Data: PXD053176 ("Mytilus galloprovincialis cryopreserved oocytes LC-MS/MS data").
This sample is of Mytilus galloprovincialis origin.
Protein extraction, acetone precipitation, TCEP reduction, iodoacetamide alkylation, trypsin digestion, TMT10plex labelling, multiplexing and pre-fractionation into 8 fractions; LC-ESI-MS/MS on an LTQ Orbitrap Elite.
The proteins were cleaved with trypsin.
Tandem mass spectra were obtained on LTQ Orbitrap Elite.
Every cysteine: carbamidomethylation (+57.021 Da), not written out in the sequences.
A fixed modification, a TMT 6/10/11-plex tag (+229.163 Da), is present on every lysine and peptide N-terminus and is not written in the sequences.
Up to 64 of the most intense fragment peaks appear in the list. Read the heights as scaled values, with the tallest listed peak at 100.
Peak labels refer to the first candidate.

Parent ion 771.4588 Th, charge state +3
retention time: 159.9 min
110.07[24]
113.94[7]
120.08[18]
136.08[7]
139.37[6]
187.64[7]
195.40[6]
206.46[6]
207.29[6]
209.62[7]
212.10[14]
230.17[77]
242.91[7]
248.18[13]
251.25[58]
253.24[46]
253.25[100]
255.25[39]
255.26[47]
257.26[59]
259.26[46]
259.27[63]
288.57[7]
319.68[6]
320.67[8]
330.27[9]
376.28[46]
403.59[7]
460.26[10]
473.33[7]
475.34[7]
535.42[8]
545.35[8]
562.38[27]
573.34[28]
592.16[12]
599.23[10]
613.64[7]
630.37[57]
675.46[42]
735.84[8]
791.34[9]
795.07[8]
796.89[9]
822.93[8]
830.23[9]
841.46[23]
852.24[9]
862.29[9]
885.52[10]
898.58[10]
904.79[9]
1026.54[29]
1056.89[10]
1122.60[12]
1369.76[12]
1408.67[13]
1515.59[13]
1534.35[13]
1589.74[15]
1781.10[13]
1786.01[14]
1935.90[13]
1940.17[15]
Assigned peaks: y1 (376.28), y2 (475.34), y3 (562.38), y4 (675.46), b2 (460.26), b3 (573.34), b4 (630.37), b6 (841.46), b8 (1026.54), a3 (545.35), intact tag (230.17)
Peptide call: ETLGPNNAQTVGLLLSVK
ID confidence: very high, 99%
Modified residues: only the fixed ones
Calculated mass: 2311.3517 Da
Precursor mass error: +1.2 ppm
Bond coverage: 9 of 17
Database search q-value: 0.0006
From protein: Obscurin-RhoGEF (MGAL_10B050380, A0A8B6D3Z8)
Protein's organism: Mytilus galloprovincialis
Order not fixed by the main ion series: E1-T2, P5-N6, N7-A8, Q9-L14